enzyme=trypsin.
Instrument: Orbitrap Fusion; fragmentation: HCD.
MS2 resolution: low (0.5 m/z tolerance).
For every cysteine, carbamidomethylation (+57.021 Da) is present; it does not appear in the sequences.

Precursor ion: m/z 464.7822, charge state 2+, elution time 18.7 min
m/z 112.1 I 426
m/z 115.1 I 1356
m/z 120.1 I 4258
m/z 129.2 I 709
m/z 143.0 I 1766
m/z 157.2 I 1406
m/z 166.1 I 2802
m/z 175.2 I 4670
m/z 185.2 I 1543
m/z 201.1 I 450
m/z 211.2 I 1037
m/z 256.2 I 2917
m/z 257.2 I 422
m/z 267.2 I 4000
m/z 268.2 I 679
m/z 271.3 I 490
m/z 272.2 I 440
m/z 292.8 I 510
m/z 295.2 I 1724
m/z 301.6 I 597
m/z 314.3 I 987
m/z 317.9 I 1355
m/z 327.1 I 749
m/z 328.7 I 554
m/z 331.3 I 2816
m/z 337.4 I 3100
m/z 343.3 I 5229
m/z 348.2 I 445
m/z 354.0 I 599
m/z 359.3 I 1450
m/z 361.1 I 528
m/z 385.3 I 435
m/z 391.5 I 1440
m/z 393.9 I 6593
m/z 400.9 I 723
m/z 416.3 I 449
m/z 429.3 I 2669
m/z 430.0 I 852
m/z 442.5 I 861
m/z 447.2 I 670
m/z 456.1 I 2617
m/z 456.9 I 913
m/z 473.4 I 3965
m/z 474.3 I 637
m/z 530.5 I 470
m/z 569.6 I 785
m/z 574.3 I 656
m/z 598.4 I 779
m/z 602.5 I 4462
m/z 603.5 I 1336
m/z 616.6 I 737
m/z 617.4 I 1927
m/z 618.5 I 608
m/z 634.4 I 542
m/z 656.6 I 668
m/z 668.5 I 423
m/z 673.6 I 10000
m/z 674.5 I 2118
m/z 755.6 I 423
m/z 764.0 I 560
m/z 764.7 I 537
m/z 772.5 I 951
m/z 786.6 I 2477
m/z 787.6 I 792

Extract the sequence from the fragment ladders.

A neutral mass of 927.550 Da follows from the precursor at m/z 464.7822 with charge 2+.

The y ions, taken from the C-terminus, build up from water plus a proton (19.018):
y1 175.2: +156.2 = R
y3 416.3: +241.1 = a gap that could be K/Q + L/I
y4 473.4: +57.1 = G
y5 602.5: +129.1 = E
y6 673.6: +71.1 = A
y7 786.6: +113.0 = L/I
Taking the last y ion from MH+ leaves 142.0 = perhaps A + A

Here is the b series, read from the N-terminus and starting from a proton (1.007):
b2 143.0: +142.0 = perhaps A + A
b3 256.2: +113.2 = L/I
b4 327.1: +70.9 = A

These singly charged ions give only part of the sequence: <142.0>LAEG<241.1>R. Any L could be I.

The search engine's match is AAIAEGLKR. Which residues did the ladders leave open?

Gap 142.0 -> AA (142.074)
Gap 241.1 -> LK (241.179)
Total: 927.550 Da calculated, 927.550 Da from the precursor.

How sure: almost certain, 99%
Matched peaks:
a2 115.1
b2 143.0
y1-H2O 157.2
y1 175.2
b3 256.2
b4 327.1
y6++ 337.4
y7++ 393.9
y3 416.3
y8++ 429.3
precursor-H2O++ 456.1
y4 473.4
y4 13C 474.3
a7 598.4
y5 602.5
y5 13C 603.5
y6 673.6
y6 13C 674.5
y7 786.6
y7 13C 787.6